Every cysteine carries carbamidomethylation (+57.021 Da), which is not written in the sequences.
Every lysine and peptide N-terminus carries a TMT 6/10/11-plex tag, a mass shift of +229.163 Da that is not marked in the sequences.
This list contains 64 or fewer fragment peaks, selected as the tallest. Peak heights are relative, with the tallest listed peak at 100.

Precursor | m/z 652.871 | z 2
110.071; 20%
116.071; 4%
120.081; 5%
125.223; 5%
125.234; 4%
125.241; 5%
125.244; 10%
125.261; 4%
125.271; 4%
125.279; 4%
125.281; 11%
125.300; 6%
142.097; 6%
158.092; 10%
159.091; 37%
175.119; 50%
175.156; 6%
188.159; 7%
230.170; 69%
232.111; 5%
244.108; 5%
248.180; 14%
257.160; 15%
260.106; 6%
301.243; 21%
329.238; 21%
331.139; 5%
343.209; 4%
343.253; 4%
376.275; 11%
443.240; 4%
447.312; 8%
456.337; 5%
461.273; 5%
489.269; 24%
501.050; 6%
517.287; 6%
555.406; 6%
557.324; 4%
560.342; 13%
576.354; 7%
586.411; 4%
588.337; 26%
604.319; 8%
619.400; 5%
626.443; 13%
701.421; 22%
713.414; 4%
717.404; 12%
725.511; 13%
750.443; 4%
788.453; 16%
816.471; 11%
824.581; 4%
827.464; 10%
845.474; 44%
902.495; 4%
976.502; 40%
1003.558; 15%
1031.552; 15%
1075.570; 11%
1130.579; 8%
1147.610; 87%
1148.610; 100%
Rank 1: VCVLSGWVR - very strong, 99%
Mods: only the fixed ones | Elemental formula: C56[13C]4H98N15[15N]O14S | Monoisotopic mass: 1303.7274 Da | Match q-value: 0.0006
Fragment annotation:
110.071; 20% <?>
116.071; 4% <?>
120.081; 5% <?>
125.223; 5% <?>
125.234; 4% <?>
125.241; 5% <?>
125.244; 10% <?>
125.261; 4% <?>
125.271; 4% <?>
125.279; 4% <?>
125.281; 11% <?>
125.300; 6% <?>
142.097; 6% <?>
158.092; 10% <y1-NH3>
159.091; 37% <Imm-W>
175.119; 50% <y1>
175.156; 6% <?>
188.159; 7% <?>
230.170; 69% <cleaved tag>
232.111; 5% <int CV-CO>
244.108; 5% <int GW>
248.180; 14% <?>
257.160; 15% <y2-NH3>
260.106; 6% <int CV>
301.243; 21% <a1>
329.238; 21% <b1>
331.139; 5% <int SGW>
343.209; 4% <?>
343.253; 4% <?>
376.275; 11% <?>
443.240; 4% <y3-NH3>
447.312; 8% <?>
456.337; 5% <?>
461.273; 5% <a2>
489.269; 24% <b2>
501.050; 6% <?>
517.287; 6% <y4>
555.406; 6% <?>
557.324; 4% <?>
560.342; 13% <a3>
576.354; 7% <?>
586.411; 4% <?>
588.337; 26% <b3>
604.319; 8% <y5>
619.400; 5% <?>
626.443; 13% <?>
701.421; 22% <b4>
713.414; 4% <?>
717.404; 12% <y6>
725.511; 13% <?>
750.443; 4% <?>
788.453; 16% <b5>
816.471; 11% <y7>
824.581; 4% <?>
827.464; 10% <b6-H2O>
845.474; 44% <b6>
902.495; 4% <?>
976.502; 40% <y8>
1003.558; 15% <a7>
1031.552; 15% <b7>
1075.570; 11% <?>
1130.579; 8% <?>
1147.610; 87% <?>
1148.610; 100% <?>

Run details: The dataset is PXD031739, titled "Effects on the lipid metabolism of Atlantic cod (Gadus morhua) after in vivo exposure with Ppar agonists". The sample was prepared from Gadus morhua. Experimental condition: material: liver. Protein digestion was performed with trypsin. Fragmentation by HCD; spectra measured on Q Exactive.